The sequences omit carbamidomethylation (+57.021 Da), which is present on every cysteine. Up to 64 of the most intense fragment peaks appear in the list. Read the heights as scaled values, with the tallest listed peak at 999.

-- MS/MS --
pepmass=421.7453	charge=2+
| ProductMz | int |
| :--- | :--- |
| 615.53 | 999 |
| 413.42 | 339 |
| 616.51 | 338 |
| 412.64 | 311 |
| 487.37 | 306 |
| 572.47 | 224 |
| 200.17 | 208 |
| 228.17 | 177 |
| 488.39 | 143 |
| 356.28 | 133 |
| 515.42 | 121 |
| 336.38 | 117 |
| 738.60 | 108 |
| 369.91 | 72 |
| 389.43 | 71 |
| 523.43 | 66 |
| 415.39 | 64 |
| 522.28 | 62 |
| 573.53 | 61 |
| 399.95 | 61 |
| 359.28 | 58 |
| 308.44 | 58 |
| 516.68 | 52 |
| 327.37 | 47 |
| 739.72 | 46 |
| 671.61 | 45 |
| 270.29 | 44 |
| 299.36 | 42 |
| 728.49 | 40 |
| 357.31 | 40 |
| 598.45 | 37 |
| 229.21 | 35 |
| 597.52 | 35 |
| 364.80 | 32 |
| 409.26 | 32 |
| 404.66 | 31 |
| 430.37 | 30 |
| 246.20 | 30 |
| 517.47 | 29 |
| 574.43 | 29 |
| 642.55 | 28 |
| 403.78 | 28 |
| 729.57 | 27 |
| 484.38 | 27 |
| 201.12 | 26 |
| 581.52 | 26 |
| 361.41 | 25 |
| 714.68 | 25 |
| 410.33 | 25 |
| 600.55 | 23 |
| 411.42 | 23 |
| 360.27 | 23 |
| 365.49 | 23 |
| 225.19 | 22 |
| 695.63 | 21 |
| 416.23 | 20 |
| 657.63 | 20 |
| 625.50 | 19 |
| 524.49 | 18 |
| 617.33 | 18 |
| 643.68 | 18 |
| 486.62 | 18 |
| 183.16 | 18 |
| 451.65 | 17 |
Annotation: 246.20 y2 +AR, 359.28 y3 +L, 430.37 y4 +A, 487.37 y5 +G, 615.53 y6 +Q, 728.49 y7 +I, 228.17 b2 +NI, 356.28 b3 +Q, 484.38 b5 +GA, 200.17 a2, 412.64 parent-H2O++, 357.31 b3 M+1, 616.51 y6 M+1
Putative peptide: NIQGALAR
Match confidence: 0.99
Competing matches: n/a
Modifications: none | Formula: C35H63N13O11 | Monoisotopic mass: 841.4770 Da | Mass error: -1.1 ppm | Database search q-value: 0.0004 | Measured neutral mass: 841.476 Da | Order not fixed by the main ion series: A7-R8

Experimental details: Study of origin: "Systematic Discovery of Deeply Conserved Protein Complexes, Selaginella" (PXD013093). The material is from Selaginella moellendorffii. Experimental condition: run type: fraction series; material: green tissue; extract: native protein extract, size exclusion chromatography; fraction: SEC fraction 30. Digestion of the proteins employed trypsin. Acquisition was done on Orbitrap Fusion Lumos. Fragment masses are of low resolution, good to about 0.5 m/z.